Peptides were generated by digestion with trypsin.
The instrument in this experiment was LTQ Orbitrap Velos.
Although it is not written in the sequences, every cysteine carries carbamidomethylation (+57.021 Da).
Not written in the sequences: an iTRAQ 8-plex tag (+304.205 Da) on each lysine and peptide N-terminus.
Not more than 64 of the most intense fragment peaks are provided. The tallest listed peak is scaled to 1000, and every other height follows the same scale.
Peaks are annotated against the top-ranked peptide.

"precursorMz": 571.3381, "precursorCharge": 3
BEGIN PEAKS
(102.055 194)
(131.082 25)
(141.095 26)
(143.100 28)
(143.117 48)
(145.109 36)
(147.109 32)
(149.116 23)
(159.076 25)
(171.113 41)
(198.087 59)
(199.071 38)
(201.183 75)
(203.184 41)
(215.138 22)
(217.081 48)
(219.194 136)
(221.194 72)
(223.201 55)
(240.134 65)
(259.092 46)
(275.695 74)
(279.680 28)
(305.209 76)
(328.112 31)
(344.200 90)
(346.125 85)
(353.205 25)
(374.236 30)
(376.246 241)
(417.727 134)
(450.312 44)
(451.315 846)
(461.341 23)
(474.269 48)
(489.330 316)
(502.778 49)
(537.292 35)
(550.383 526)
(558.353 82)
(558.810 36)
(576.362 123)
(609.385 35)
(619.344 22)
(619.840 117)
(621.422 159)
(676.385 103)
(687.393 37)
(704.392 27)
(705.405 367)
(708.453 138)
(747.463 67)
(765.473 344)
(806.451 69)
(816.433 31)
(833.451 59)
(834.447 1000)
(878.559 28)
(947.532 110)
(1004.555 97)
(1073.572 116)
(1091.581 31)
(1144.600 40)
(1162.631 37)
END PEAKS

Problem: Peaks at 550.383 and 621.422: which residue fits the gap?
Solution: Peak-to-peak difference 71.039; matches alanine (A), residue mass 71.037.

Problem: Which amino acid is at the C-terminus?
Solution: Lysine, symbol K.

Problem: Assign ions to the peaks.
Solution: y1 +K at 451.315, y2 +V at 550.383, y2^2+ at 275.695, y3 +A at 621.422, y4 +S at 708.453, y5 +G at 765.473, y6 +L at 878.559, b1 +A at 376.246, b2 +I at 489.330, b3 +S at 576.362, b4 +E at 705.405, b5 +E at 834.447, b6 +L at 947.532, b7 +G at 1004.555, b8 +S at 1091.581, b9 +A at 1162.631, y5-H2O at 747.463, y5-H2O^2+ at 374.236, b3-H2O at 558.353, b4-H2O at 687.393, b5-H2O at 816.433, b8-H2O at 1073.572, b9-H2O at 1144.600, a2 at 461.341, a5 at 806.451, internal SA-CO at 131.082, internal LG-CO at 143.117, internal SA at 159.076, internal LG at 171.113, internal SE-H2O at 199.071, internal SE at 217.081, internal EE at 259.092, internal SEE-H2O at 328.112, internal SEE at 346.125, E immonium at 102.055, tag ion at 305.209

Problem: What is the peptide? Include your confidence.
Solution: AISEELGSAVK
Chance of being right: 0.99
Next best: none in contention

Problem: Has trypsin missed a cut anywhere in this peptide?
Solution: No missed sites.

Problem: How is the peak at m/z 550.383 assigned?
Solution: The peak at m/z 550.383 is assigned to y2, which represents the last 2 residues (VK), charge 1+.

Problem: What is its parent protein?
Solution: Dihydrolipoamide acetyltransferase component of pyruvate dehydrogenase complex (DHLTA_1, B7FP61), residues 379 to 389.

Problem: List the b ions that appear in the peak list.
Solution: b1, b2, b3, b4, b5, b6, b7, b8 and b9.